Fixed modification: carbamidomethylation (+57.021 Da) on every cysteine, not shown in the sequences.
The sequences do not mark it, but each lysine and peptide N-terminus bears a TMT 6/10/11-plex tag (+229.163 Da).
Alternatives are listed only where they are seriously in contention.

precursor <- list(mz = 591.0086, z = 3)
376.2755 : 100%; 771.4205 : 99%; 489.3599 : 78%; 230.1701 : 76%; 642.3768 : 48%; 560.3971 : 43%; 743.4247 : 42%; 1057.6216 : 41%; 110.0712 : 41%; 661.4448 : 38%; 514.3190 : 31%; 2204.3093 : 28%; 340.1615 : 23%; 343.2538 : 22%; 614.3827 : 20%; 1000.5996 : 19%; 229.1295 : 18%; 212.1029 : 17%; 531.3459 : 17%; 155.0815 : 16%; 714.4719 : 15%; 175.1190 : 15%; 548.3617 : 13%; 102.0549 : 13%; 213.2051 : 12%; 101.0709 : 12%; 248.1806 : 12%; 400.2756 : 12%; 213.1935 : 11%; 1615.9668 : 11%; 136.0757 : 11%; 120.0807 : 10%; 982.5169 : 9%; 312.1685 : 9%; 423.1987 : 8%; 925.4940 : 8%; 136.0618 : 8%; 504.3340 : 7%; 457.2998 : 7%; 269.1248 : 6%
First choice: LGNQEPGGQTALK (99%)
Modifications: only the fixed ones | Chemical formula: C71[13C]8H133N19[15N]2O24 | Monoisotopic mass: 1770.0041 Da | Mass error: -0.1 ppm | Share of listed intensity explained: 71% | Bond coverage: 11 of 12 | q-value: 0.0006 | Taxon: Homo sapiens | Precursor neutral mass: 1770.004 Da
Peak assignments: 376.2755 (y1 +K), 489.3599 (y2 +L), 560.3971 (y3 +A), 661.4448 (y4 +T), 1000.5996 (y8), 343.2538 (b1 +L), 400.2756 (b2 +G), 514.3190 (b3 +N), 642.3768 (b4 +Q), 771.4205 (b5 +E), 925.4940 (b7 +PG), 982.5169 (b8 +G), 614.3827 (a4), 743.4247 (a5), 155.0815 (int(PG)), 212.1029 (int(PGG)), 340.1615 (int(PGGQ)), 101.0709 (Imm-Q), 102.0549 (Imm-E), 230.1701 (whole tag)

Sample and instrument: The sample was obtained from Homo sapiens. Sample details: material: esophageal biopsy; multiplexed: Barrett's esophagus, paired adjacent normal and non-Barrett's control biopsies. Digestion protease: trypsin. Data acquired on Q Exactive HF-X. The peak lists were processed by MaxQuant, which moves fragments of known charge to their 1+ m/z.